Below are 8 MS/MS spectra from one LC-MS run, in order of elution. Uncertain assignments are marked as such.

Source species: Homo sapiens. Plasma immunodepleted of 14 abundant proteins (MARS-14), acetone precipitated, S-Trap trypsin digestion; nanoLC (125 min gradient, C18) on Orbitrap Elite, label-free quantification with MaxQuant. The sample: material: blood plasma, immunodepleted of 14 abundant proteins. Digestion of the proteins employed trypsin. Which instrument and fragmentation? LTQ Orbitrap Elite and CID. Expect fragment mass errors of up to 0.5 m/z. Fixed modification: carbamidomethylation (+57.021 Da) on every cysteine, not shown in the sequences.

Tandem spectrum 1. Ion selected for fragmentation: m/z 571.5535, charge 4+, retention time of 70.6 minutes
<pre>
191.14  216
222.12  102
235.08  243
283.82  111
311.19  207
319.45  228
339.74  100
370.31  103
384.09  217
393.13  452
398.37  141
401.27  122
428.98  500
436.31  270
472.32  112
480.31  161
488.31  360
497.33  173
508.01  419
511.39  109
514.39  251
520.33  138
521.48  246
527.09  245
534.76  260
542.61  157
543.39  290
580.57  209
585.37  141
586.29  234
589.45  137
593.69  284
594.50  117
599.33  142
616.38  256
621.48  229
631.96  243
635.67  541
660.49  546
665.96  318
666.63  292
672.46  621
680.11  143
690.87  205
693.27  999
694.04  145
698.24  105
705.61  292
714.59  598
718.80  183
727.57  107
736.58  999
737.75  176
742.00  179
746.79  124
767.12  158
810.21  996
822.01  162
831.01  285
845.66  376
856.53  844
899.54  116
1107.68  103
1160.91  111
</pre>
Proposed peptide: (fo)-LKKPVAFSDYIHPVCLPDR (confidence 70%) or LK(fo)KPVAFSDYIHPVCLPDR (confidence 5%)
The site of the modification is ambiguous.
Marked peaks under the best match:
<pre>
191.14  216 "unassigned"
222.12  102 "unassigned"
235.08  243 "unassigned"
283.82  111 "unassigned"
311.19  207 "unassigned"
319.45  228 "unassigned"
339.74  100 "unassigned"
370.31  103 "a(3) or y(3)-NH3"
384.09  217 "unassigned"
393.13  452 "unassigned"
398.37  141 "b(3)"
401.27  122 "unassigned"
428.98  500 "y(7)^2"
436.31  270 "unassigned"
472.32  112 "unassigned"
480.31  161 "unassigned"
488.31  360 "unassigned"
497.33  173 "y(8)^2"
508.01  419 "b(9)^2"
511.39  109 "unassigned"
514.39  251 "unassigned"
520.33  138 "unassigned"
521.48  246 "unassigned"
527.09  245 "unassigned"
534.76  260 "unassigned"
542.61  157 "unassigned"
543.39  290 "unassigned"
580.57  209 "unassigned"
585.37  141 "unassigned"
586.29  234 "unassigned"
589.45  137 "b(10)^2"
593.69  284 "unassigned"
594.50  117 "unassigned"
599.33  142 "unassigned"
616.38  256 "unassigned"
621.48  229 "unassigned"
631.96  243 "unassigned"
635.67  541 "y(10)^2"
660.49  546 "y(5)"
665.96  318 "unassigned"
666.63  292 "unassigned"
672.46  621 "y(17)^3"
680.11  143 "unassigned"
690.87  205 "unassigned"
693.27  999 "y(11)^2"
694.04  145 "unassigned"
698.24  105 "unassigned"
705.61  292 "b(12)-H2O^2"
714.59  598 "b(12)^2"
718.80  183 "unassigned"
727.57  107 "unassigned"
736.58  999 "y(12)^2"
737.75  176 "unassigned"
742.00  179 "unassigned"
746.79  124 "unassigned"
767.12  158 "unassigned"
810.21  996 "y(13)^2"
822.01  162 "unassigned"
831.01  285 "unassigned"
845.66  376 "y(14)^2"
856.53  844 "y(7)"
899.54  116 "b(8)"
1107.68  103 "unassigned"
1160.91  111 "unassigned"
</pre>

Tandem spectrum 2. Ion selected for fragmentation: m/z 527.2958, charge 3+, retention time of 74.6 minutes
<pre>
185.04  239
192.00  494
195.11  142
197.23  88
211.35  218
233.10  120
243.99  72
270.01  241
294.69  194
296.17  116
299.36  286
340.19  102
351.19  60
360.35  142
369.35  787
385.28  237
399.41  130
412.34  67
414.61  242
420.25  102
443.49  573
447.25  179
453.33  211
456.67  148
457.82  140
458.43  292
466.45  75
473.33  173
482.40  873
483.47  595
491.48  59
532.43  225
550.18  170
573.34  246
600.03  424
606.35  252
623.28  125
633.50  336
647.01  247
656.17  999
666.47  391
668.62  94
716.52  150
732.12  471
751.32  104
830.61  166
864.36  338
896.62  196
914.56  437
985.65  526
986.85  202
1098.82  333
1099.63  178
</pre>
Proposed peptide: (fo)-AGLLRPDYALLGHR (confidence 35%)
Marked peaks:
<pre>
185.04  239 "unassigned"
192.00  494 "unassigned"
195.11  142 "unassigned"
197.23  88 "unassigned"
211.35  218 "unassigned"
233.10  120 "unassigned"
243.99  72 "unassigned"
270.01  241 "unassigned"
294.69  194 "unassigned"
296.17  116 "unassigned"
299.36  286 "unassigned"
340.19  102 "unassigned"
351.19  60 "y(3)-H2O"
360.35  142 "unassigned"
369.35  787 "y(3)"
385.28  237 "unassigned"
399.41  130 "unassigned"
412.34  67 "unassigned"
414.61  242 "unassigned"
420.25  102 "unassigned"
443.49  573 "unassigned"
447.25  179 "unassigned"
453.33  211 "unassigned"
456.67  148 "unassigned"
457.82  140 "unassigned"
458.43  292 "unassigned"
466.45  75 "unassigned"
473.33  173 "unassigned"
482.40  873 "y(4)"
483.47  595 "unassigned"
491.48  59 "unassigned"
532.43  225 "unassigned"
550.18  170 "b(10)^2"
573.34  246 "unassigned"
600.03  424 "unassigned"
606.35  252 "b(11)^2"
623.28  125 "unassigned"
633.50  336 "unassigned"
647.01  247 "y(11)-H2O^2"
656.17  999 "y(11)^2"
666.47  391 "y(6)"
668.62  94 "unassigned"
716.52  150 "unassigned"
732.12  471 "unassigned"
751.32  104 "unassigned"
830.61  166 "unassigned"
864.36  338 "unassigned"
896.62  196 "unassigned"
914.56  437 "b(8)"
985.65  526 "b(9)"
986.85  202 "unassigned"
1098.82  333 "b(10)"
1099.63  178 "b(10) isotope"
</pre>

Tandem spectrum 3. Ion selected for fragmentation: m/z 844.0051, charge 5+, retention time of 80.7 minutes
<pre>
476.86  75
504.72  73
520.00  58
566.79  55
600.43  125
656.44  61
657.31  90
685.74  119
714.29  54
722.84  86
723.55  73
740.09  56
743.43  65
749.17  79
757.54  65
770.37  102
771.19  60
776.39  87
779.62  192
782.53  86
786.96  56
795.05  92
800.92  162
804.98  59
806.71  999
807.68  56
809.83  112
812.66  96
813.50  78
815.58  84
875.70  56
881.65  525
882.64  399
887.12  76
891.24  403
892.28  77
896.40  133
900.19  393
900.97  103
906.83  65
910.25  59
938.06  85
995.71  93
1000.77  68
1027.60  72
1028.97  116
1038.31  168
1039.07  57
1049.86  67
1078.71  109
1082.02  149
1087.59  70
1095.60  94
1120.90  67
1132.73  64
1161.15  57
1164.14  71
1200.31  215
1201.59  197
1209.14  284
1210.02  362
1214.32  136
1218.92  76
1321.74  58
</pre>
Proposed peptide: TPFVTHPGYDTGNGIQLPGTSGQQPSVGQQMIFEEHGFR as its M+1 isotope (confidence 20%) or TPFVTHPGYDTGNGIQLPGTSGQ(deam)QPSVGQQMIFEEHGFR (confidence 10%) or TPFVTHPGYDTGNGIQLPGTSGQQ(deam)PSVGQQMIFEEHGFR (confidence 5%) or TPFVTHPGYDTGN(deam)GIQLPGTSGQQPSVGQQMIFEEHGFR (confidence 5%)
Marked peaks under the best match:
<pre>
476.86  75 "unassigned"
504.72  73 "unassigned"
520.00  58 "unassigned"
566.79  55 "unassigned"
600.43  125 "unassigned"
656.44  61 "unassigned"
657.31  90 "unassigned"
685.74  119 "unassigned"
714.29  54 "unassigned"
722.84  86 "b(14)^2"
723.55  73 "unassigned"
740.09  56 "y(12)^2"
743.43  65 "unassigned"
749.17  79 "unassigned"
757.54  65 "unassigned"
770.37  102 "unassigned"
771.19  60 "unassigned"
776.39  87 "unassigned"
779.62  192 "b(15)^2"
782.53  86 "unassigned"
786.96  56 "unassigned"
795.05  92 "unassigned"
800.92  162 "unassigned"
804.98  59 "unassigned"
806.71  999 "y(22)^3"
807.68  56 "unassigned"
809.83  112 "unassigned"
812.66  96 "unassigned"
813.50  78 "unassigned"
815.58  84 "unassigned"
875.70  56 "unassigned"
881.65  525 "y(15)^2"
882.64  399 "unassigned"
887.12  76 "unassigned"
891.24  403 "unassigned"
892.28  77 "unassigned"
896.40  133 "unassigned"
900.19  393 "b(17)^2"
900.97  103 "unassigned"
906.83  65 "unassigned"
910.25  59 "unassigned"
938.06  85 "unassigned"
995.71  93 "unassigned"
1000.77  68 "unassigned"
1027.60  72 "b(20)^2"
1028.97  116 "unassigned"
1038.31  168 "y(18)^2"
1039.07  57 "unassigned"
1049.86  67 "unassigned"
1078.71  109 "unassigned"
1082.02  149 "unassigned"
1087.59  70 "unassigned"
1095.60  94 "unassigned"
1120.90  67 "unassigned"
1132.73  64 "unassigned"
1161.15  57 "unassigned"
1164.14  71 "unassigned"
1200.31  215 "y(22)-H2O^2"
1201.59  197 "unassigned"
1209.14  284 "y(22)^2"
1210.02  362 "unassigned"
1214.32  136 "unassigned"
1218.92  76 "unassigned"
1321.74  58 "unassigned"
</pre>

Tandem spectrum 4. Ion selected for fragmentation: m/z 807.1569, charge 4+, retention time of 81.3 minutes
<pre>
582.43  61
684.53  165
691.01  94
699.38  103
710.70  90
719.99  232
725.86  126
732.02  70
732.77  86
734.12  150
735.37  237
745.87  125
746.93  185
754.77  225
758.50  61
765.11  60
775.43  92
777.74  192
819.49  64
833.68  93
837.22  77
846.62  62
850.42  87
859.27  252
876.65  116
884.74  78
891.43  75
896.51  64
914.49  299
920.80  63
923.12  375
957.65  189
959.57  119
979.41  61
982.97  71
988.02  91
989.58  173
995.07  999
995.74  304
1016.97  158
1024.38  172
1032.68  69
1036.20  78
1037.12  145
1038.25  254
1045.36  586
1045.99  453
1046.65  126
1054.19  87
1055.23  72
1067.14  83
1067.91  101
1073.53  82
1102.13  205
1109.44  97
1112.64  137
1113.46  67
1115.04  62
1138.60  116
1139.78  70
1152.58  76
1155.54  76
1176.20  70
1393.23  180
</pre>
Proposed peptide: LELELRPTGEIEQYSVSATYELQREDR as its M+1 isotope (confidence 55%) or LELELRPTGEIEQYSVSATYELQ(deam)REDR (confidence 25%) or LELELRPTGEIEQ(deam)YSVSATYELQREDR (confidence 10%)
Marked peaks under the best match:
<pre>
582.43  61 "unassigned"
684.53  165 "y(11)^2"
691.01  94 "b(12)^2"
699.38  103 "unassigned"
710.70  90 "unassigned"
719.99  232 "unassigned"
725.86  126 "unassigned"
732.02  70 "unassigned"
732.77  86 "unassigned"
734.12  150 "unassigned"
735.37  237 "unassigned"
745.87  125 "b(13)-H2O^2"
746.93  185 "unassigned"
754.77  225 "unassigned"
758.50  61 "y(19)^3"
765.11  60 "unassigned"
775.43  92 "unassigned"
777.74  192 "y(13)^2"
819.49  64 "unassigned"
833.68  93 "unassigned"
837.22  77 "unassigned"
846.62  62 "unassigned"
850.42  87 "unassigned"
859.27  252 "y(14)^2"
876.65  116 "y(22)^3"
884.74  78 "unassigned"
891.43  75 "unassigned"
896.51  64 "unassigned"
914.49  299 "unassigned"
920.80  63 "unassigned"
923.12  375 "y(15)^2"
957.65  189 "unassigned"
959.57  119 "unassigned"
979.41  61 "unassigned"
982.97  71 "unassigned"
988.02  91 "unassigned"
989.58  173 "unassigned"
995.07  999 "y(25)^3"
995.74  304 "unassigned"
1016.97  158 "unassigned"
1024.38  172 "unassigned"
1032.68  69 "unassigned"
1036.20  78 "unassigned"
1037.12  145 "unassigned"
1038.25  254 "unassigned"
1045.36  586 "unassigned"
1045.99  453 "unassigned"
1046.65  126 "unassigned"
1054.19  87 "unassigned"
1055.23  72 "unassigned"
1067.14  83 "unassigned"
1067.91  101 "unassigned"
1073.53  82 "unassigned"
1102.13  205 "unassigned"
1109.44  97 "unassigned"
1112.64  137 "unassigned"
1113.46  67 "unassigned"
1115.04  62 "unassigned"
1138.60  116 "b(10)"
1139.78  70 "b(10) isotope"
1152.58  76 "unassigned"
1155.54  76 "unassigned"
1176.20  70 "unassigned"
1393.23  180 "unassigned"
</pre>

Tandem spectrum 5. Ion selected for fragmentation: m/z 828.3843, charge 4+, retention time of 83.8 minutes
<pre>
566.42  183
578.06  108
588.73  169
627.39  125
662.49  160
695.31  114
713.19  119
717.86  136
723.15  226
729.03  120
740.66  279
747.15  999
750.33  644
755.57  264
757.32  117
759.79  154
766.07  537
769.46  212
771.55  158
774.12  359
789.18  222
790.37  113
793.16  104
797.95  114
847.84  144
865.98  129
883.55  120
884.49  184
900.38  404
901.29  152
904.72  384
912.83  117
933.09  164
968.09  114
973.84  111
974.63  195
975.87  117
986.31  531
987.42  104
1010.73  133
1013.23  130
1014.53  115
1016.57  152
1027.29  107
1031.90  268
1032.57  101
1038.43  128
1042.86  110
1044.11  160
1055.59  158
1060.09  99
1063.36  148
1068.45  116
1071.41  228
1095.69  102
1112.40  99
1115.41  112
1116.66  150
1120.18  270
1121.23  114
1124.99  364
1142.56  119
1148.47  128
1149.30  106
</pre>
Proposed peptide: (fo)-SLGPNSCSANGPGLYLIHGPNLYCYSDVEK (confidence 20%) or SLGPNS(fo)CSANGPGLYLIHGPNLYCYSDVEK (confidence 5%) or S(fo)LGPNSCSANGPGLYLIHGPNLYCYSDVEK (confidence 5%)
The site of the modification is ambiguous.
Marked peaks under the best match:
<pre>
566.42  183 "unassigned"
578.06  108 "unassigned"
588.73  169 "unassigned"
627.39  125 "unassigned"
662.49  160 "unassigned"
695.31  114 "unassigned"
713.19  119 "unassigned"
717.86  136 "unassigned"
723.15  226 "unassigned"
729.03  120 "unassigned"
740.66  279 "unassigned"
747.15  999 "y(19)^3"
750.33  644 "unassigned"
755.57  264 "unassigned"
757.32  117 "unassigned"
759.79  154 "unassigned"
766.07  537 "y(20)^3"
769.46  212 "unassigned"
771.55  158 "unassigned"
774.12  359 "unassigned"
789.18  222 "unassigned"
790.37  113 "unassigned"
793.16  104 "unassigned"
797.95  114 "unassigned"
847.84  144 "unassigned"
865.98  129 "unassigned"
883.55  120 "unassigned"
884.49  184 "unassigned"
900.38  404 "y(7)"
901.29  152 "y(7) isotope"
904.72  384 "y(15)^2"
912.83  117 "unassigned"
933.09  164 "unassigned"
968.09  114 "unassigned"
973.84  111 "unassigned"
974.63  195 "unassigned"
975.87  117 "unassigned"
986.31  531 "y(16)^2"
987.42  104 "unassigned"
1010.73  133 "unassigned"
1013.23  130 "unassigned"
1014.53  115 "unassigned"
1016.57  152 "unassigned"
1027.29  107 "unassigned"
1031.90  268 "unassigned"
1032.57  101 "unassigned"
1038.43  128 "unassigned"
1042.86  110 "y(17)^2"
1044.11  160 "unassigned"
1055.59  158 "unassigned"
1060.09  99 "unassigned"
1063.36  148 "y(8)"
1068.45  116 "unassigned"
1071.41  228 "unassigned"
1095.69  102 "unassigned"
1112.40  99 "unassigned"
1115.41  112 "unassigned"
1116.66  150 "unassigned"
1120.18  270 "unassigned"
1121.23  114 "unassigned"
1124.99  364 "b(22)^2"
1142.56  119 "unassigned"
1148.47  128 "unassigned"
1149.30  106 "unassigned"
</pre>

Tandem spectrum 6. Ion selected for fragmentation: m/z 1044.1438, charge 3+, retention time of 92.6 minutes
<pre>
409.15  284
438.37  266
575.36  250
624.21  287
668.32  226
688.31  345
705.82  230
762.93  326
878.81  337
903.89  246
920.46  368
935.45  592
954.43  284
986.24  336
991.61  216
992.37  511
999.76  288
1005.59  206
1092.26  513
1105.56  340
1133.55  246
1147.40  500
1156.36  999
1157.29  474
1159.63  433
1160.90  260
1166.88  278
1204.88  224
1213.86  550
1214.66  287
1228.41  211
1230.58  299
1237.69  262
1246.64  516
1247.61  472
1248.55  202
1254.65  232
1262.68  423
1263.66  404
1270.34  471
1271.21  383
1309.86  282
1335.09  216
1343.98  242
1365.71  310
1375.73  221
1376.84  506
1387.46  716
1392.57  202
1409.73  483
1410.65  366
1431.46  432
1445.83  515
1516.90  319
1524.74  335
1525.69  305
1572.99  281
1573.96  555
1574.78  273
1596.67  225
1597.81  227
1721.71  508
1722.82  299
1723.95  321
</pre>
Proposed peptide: (fo)-ELSSFIDKGQELCADYSENTFTEYKK (confidence 50%) or ELS(fo)SFIDKGQELCADYSENTFTEYKK (confidence 20%) or ELSS(fo)FIDKGQELCADYSENTFTEYKK (confidence 10%)
The site of the modification is ambiguous.
Marked peaks under the best match:
<pre>
409.15  284 "unassigned"
438.37  266 "y(3)"
575.36  250 "unassigned"
624.21  287 "unassigned"
668.32  226 "y(5)"
688.31  345 "b(12)^2"
705.82  230 "unassigned"
762.93  326 "y(12)^2"
878.81  337 "y(14)^2"
903.89  246 "unassigned"
920.46  368 "unassigned"
935.45  592 "unassigned"
954.43  284 "y(24)^3"
986.24  336 "unassigned"
991.61  216 "unassigned"
992.37  511 "unassigned"
999.76  288 "y(16)^2"
1005.59  206 "b(9)"
1092.26  513 "y(18)^2"
1105.56  340 "unassigned"
1133.55  246 "b(10)"
1147.40  500 "unassigned"
1156.36  999 "y(19)^2"
1157.29  474 "unassigned"
1159.63  433 "y(9)"
1160.90  260 "unassigned"
1166.88  278 "unassigned"
1204.88  224 "unassigned"
1213.86  550 "y(20)^2"
1214.66  287 "unassigned"
1228.41  211 "unassigned"
1230.58  299 "unassigned"
1237.69  262 "unassigned"
1246.64  516 "y(10)"
1247.61  472 "y(10) isotope"
1248.55  202 "unassigned"
1254.65  232 "unassigned"
1262.68  423 "b(11)"
1263.66  404 "b(11) isotope"
1270.34  471 "y(21)^2"
1271.21  383 "unassigned"
1309.86  282 "unassigned"
1335.09  216 "unassigned"
1343.98  242 "y(22)^2"
1365.71  310 "unassigned"
1375.73  221 "b(12)"
1376.84  506 "unassigned"
1387.46  716 "y(23)^2"
1392.57  202 "unassigned"
1409.73  483 "y(11)"
1410.65  366 "y(11) isotope"
1431.46  432 "unassigned"
1445.83  515 "unassigned"
1516.90  319 "unassigned"
1524.74  335 "y(12)"
1525.69  305 "y(12) isotope"
1572.99  281 "unassigned"
1573.96  555 "unassigned"
1574.78  273 "unassigned"
1596.67  225 "unassigned"
1597.81  227 "unassigned"
1721.71  508 "b(15)"
1722.82  299 "b(15) isotope"
1723.95  321 "unassigned"
</pre>

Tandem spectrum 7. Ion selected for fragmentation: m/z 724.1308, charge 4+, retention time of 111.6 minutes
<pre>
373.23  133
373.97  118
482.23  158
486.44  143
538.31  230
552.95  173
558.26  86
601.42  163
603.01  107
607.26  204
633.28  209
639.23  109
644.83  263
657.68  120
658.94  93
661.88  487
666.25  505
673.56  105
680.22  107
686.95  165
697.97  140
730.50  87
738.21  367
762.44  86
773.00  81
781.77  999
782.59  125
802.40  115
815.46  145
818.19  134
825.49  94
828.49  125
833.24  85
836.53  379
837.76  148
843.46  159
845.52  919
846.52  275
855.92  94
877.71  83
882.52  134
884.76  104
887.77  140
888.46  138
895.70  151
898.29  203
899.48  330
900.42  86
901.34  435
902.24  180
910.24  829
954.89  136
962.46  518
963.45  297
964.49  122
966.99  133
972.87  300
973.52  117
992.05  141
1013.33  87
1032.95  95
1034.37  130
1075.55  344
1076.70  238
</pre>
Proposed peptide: (fo)-GFPIKEDFLEQSEQLFGAKPVSLTGK (confidence 45%) or GFPIK(fo)EDFLEQSEQLFGAKPVSLTGK (confidence 5%)
The site of the modification is ambiguous.
Marked peaks under the best match:
<pre>
373.23  133 "unassigned"
373.97  118 "unassigned"
482.23  158 "unassigned"
486.44  143 "unassigned"
538.31  230 "b(9)^2"
552.95  173 "unassigned"
558.26  86 "unassigned"
601.42  163 "unassigned"
603.01  107 "b(10)^2"
607.26  204 "unassigned"
633.28  209 "unassigned"
639.23  109 "unassigned"
644.83  263 "unassigned"
657.68  120 "unassigned"
658.94  93 "unassigned"
661.88  487 "unassigned"
666.25  505 "unassigned"
673.56  105 "y(13)^2"
680.22  107 "unassigned"
686.95  165 "unassigned"
697.97  140 "unassigned"
730.50  87 "unassigned"
738.21  367 "y(14)^2"
762.44  86 "unassigned"
773.00  81 "unassigned"
781.77  999 "y(15)^2"
782.59  125 "unassigned"
802.40  115 "unassigned"
815.46  145 "b(7)"
818.19  134 "unassigned"
825.49  94 "unassigned"
828.49  125 "unassigned"
833.24  85 "unassigned"
836.53  379 "unassigned"
837.76  148 "unassigned"
843.46  159 "unassigned"
845.52  919 "y(16)^2"
846.52  275 "unassigned"
855.92  94 "unassigned"
877.71  83 "unassigned"
882.52  134 "unassigned"
884.76  104 "unassigned"
887.77  140 "unassigned"
888.46  138 "unassigned"
895.70  151 "b(15)^2"
898.29  203 "unassigned"
899.48  330 "unassigned"
900.42  86 "unassigned"
901.34  435 "unassigned"
902.24  180 "unassigned"
910.24  829 "y(17)^2"
954.89  136 "unassigned"
962.46  518 "b(8)"
963.45  297 "b(8) isotope"
964.49  122 "unassigned"
966.99  133 "unassigned"
972.87  300 "unassigned"
973.52  117 "unassigned"
992.05  141 "unassigned"
1013.33  87 "unassigned"
1032.95  95 "b(18)^2"
1034.37  130 "unassigned"
1075.55  344 "b(9)"
1076.70  238 "b(9) isotope"
</pre>

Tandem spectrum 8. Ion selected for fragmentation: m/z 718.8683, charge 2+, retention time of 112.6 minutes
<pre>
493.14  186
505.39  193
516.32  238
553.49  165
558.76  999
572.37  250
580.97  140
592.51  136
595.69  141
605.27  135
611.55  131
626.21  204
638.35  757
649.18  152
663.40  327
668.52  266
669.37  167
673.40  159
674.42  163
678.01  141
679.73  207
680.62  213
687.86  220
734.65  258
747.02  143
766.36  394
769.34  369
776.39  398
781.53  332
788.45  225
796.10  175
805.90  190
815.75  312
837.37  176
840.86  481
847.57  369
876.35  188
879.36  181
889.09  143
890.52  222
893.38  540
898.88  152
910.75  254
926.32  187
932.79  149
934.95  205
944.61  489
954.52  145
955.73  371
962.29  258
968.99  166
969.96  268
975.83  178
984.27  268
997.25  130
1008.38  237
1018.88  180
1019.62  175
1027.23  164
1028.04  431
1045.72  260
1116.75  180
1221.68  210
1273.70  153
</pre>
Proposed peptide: (fo)-YSLTYIYTGLSK (confidence 75%) or YS(fo)LTYIYTGLSK (confidence 15%)
The site of the modification is ambiguous.
Marked peaks under the best match:
<pre>
493.14  186 "b(4)"
505.39  193 "y(5)"
516.32  238 "unassigned"
553.49  165 "unassigned"
558.76  999 "unassigned"
572.37  250 "unassigned"
580.97  140 "unassigned"
592.51  136 "unassigned"
595.69  141 "unassigned"
605.27  135 "unassigned"
611.55  131 "unassigned"
626.21  204 "unassigned"
638.35  757 "b(5)-H2O"
649.18  152 "unassigned"
663.40  327 "unassigned"
668.52  266 "y(6)"
669.37  167 "unassigned"
673.40  159 "unassigned"
674.42  163 "unassigned"
678.01  141 "unassigned"
679.73  207 "unassigned"
680.62  213 "unassigned"
687.86  220 "unassigned"
734.65  258 "unassigned"
747.02  143 "unassigned"
766.36  394 "unassigned"
769.34  369 "b(6)"
776.39  398 "unassigned"
781.53  332 "y(7)"
788.45  225 "unassigned"
796.10  175 "unassigned"
805.90  190 "unassigned"
815.75  312 "unassigned"
837.37  176 "unassigned"
840.86  481 "unassigned"
847.57  369 "unassigned"
876.35  188 "unassigned"
879.36  181 "unassigned"
889.09  143 "unassigned"
890.52  222 "unassigned"
893.38  540 "unassigned"
898.88  152 "unassigned"
910.75  254 "unassigned"
926.32  187 "unassigned"
932.79  149 "unassigned"
934.95  205 "unassigned"
944.61  489 "y(8)"
954.52  145 "unassigned"
955.73  371 "unassigned"
962.29  258 "unassigned"
968.99  166 "unassigned"
969.96  268 "unassigned"
975.83  178 "unassigned"
984.27  268 "unassigned"
997.25  130 "unassigned"
1008.38  237 "unassigned"
1018.88  180 "unassigned"
1019.62  175 "unassigned"
1027.23  164 "unassigned"
1028.04  431 "unassigned"
1045.72  260 "y(9)"
1116.75  180 "unassigned"
1221.68  210 "unassigned"
1273.70  153 "unassigned"
</pre>